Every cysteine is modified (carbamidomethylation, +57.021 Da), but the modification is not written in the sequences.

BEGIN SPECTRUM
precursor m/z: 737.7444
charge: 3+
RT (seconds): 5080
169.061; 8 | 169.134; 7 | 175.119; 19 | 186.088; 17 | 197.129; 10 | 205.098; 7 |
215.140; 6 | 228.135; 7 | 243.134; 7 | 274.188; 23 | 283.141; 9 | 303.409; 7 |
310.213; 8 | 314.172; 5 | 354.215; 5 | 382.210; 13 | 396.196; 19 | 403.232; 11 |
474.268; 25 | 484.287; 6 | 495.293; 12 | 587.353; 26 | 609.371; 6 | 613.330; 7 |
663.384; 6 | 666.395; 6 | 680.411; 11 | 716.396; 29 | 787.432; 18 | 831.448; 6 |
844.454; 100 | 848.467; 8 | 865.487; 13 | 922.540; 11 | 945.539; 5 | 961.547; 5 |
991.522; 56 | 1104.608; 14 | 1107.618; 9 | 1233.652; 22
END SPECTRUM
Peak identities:
m/z 175.12: y1 +R
m/z 274.19: y2 +V
m/z 403.23: y3 +E
m/z 474.27: y4 +A
m/z 587.35: y5 +L
m/z 716.40: y6 +E
m/z 787.43: y7 +A
m/z 844.45: y8 +G
m/z 991.52: y9 +F
m/z 1104.61: y10 +I
m/z 1233.65: y11 +E
m/z 186.09: b2 +AN
m/z 283.14: b3 +P
m/z 382.21: b4 +V
m/z 495.29: b5 +I
m/z 666.40: b6 +K(+43.01)
m/z 865.49: b8 +QA
m/z 1107.62: b10 +IE
m/z 169.06: b2-NH3
m/z 848.47: b8-NH3
m/z 961.55: b9-NH3
m/z 354.22: a4
m/z 169.13: internal PV-CO
m/z 197.13: internal PV
m/z 205.10: internal FG
m/z 215.14: internal IE-CO
m/z 243.13: internal IE
m/z 310.21: internal PVI
m/z 314.17: internal AIE
m/z 484.29: internal IK(+43.01)QA
m/z 609.37: internal PVIK(+43.01)Q
m/z 680.41: internal PVIK(+43.01)QA
Call: ANPVIK(+43.01)QAIEIFGAELAEVR
Match confidence: 0.90
Mods: carbamylation on K6 | Calculated monoisotopic mass: 2210.2059 Da | Mass error: +2.5 ppm | Share of listed intensity explained: 89% | Bonds covered: 17 of 19 | Species: Candidatus Nitrospira | Order not shown by the fragments: A1-N2, Q7-A8

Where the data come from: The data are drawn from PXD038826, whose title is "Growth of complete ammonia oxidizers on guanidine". The sample derives from Candidatus Nitrospira inopinata. Protein digestion was performed with trypsin. The instrument was Q Exactive HF, and the fragmentation method was HCD.